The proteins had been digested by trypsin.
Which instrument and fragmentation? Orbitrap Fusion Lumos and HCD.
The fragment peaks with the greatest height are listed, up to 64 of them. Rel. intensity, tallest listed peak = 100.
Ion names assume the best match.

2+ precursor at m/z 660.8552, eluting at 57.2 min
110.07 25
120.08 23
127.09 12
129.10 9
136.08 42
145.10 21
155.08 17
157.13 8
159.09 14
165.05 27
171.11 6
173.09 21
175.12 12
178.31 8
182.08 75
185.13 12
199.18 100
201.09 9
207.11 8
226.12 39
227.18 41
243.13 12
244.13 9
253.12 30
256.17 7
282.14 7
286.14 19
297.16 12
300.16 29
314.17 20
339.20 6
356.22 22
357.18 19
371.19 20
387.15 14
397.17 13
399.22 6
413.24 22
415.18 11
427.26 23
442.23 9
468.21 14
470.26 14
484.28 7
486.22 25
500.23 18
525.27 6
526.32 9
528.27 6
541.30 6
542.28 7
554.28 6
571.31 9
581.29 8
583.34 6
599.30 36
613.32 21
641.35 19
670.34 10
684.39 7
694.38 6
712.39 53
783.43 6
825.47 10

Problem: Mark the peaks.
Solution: y1+ (182.08), y2+ (253.12), b2+ (227.18), b3+ (356.22), b4+ (427.26), b5+ (526.32), b6+ (641.35), b7+ (712.39), b8+ (825.47), b7-H2O+ (694.38), a2+ (199.18), a7+ (684.39), internal AAT-H2O (226.12), internal AAT (244.13), internal AIA (256.17), internal EAV-H2O (282.14), internal AVD (286.14), internal EAV (300.16), internal IEA (314.17), internal AVDA (357.18), internal DAIA (371.19), internal VDAI (399.22), internal IEAV (413.24), internal EAVD (415.18), imm. Y (136.08)

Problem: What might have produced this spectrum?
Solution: IIEAVDAIAATAY
How sure: 99%